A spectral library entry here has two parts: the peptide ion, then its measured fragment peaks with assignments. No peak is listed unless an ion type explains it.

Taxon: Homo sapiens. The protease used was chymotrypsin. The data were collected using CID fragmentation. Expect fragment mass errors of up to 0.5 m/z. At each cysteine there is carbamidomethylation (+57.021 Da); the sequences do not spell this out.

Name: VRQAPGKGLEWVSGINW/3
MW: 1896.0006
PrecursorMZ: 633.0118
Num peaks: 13
205.1 106 y1
302.2 77 y2-17
319.2 196 y2
455.3 73 b4
456.2 28 b4 13C
489.3 26 y4
518.8 78 b10^2
576.3 99 y5
627.4 143 precursor-18^3
661.5 226 b12^2
781.0 109 b15-18^2
790.2 700 b15^2
847.3 999 b16^2
Reliability: 0.90

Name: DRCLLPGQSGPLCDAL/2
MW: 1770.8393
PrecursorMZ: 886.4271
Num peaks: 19
545.2 61 b4
630.3 33 a5
658.3 999 b5
659.3 394 b5 13C
688.3 25 y6
745.4 52 y7
755.4 24 b6
832.4 83 y8
833.4 47 y8 13C
940.5 84 b8
941.6 53 b8 13C
1027.5 55 b9
1084.6 24 b10
1085.5 19 b10 13C
1096.6 26 y11-18
1114.5 754 y11
1115.6 659 y11 13C
1227.6 47 y12
1228.7 44 y12 13C
Reliability: 0.99